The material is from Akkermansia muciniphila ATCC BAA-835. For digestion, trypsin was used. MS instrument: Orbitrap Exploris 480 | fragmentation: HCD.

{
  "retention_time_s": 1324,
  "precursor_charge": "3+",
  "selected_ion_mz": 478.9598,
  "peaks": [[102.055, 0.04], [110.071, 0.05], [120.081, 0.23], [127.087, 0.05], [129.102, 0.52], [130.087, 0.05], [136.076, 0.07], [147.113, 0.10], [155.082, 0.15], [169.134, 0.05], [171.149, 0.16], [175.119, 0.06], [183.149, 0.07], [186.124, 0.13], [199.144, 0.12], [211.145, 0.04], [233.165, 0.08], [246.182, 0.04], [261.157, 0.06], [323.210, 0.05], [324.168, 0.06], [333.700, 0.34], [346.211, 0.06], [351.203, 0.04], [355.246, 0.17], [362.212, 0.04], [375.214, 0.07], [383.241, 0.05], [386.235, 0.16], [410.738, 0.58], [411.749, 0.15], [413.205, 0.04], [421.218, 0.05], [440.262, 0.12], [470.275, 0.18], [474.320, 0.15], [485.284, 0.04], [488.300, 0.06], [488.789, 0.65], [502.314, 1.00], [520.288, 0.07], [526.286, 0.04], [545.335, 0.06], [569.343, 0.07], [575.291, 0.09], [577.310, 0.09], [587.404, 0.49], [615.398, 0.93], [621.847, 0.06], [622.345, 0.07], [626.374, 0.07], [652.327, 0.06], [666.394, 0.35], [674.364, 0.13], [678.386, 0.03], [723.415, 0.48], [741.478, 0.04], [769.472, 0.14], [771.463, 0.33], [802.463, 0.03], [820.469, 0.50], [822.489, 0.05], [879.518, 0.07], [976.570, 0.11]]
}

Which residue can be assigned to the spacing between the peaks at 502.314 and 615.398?
The two peaks differ by 113.084; this matches leucine or isoleucine (L/I), residue mass 113.084.

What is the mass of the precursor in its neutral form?
The value is 1433.858 Da, the product of (m/z − 1.00728) and 3.

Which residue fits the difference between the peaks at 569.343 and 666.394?
That is a gap of 97.051, so it matches proline (P) (residue mass 97.053).

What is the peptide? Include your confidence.
1. RVVFLPGPVSHVK	99%

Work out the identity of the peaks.
147.113	y1
246.182	y2
383.241	y3
470.275	y4
569.343	y5
666.394	y6
333.700	y6++
723.415	y7
362.212	y7++
820.469	y8
410.738	y8++
355.246	b3
502.314	b4
615.398	b5
769.472	b7
129.102	y1-H2O
130.087	y1-NH3
802.463	y8-H2O
120.081	b2-NH3++
485.284	b4-NH3
474.320	a4
587.404	a5
741.478	a7
127.087	int(PG-CO)
155.082	int(PG)
171.149	int(VV-CO)
183.149	int(LP-CO)
199.144	int(VV)
211.145	int(LP)
324.168	int(VSH)
346.211	int(VVF)
351.203	int(PGPV)
421.218	int(PVSH)
520.288	int(PVSHV)
575.291	int(PGPVSH)
110.071	imm H

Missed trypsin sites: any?
The peptide has 1, after R1.

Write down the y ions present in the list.
y1, y2, y3, y4, y5, y6, y7 and y8.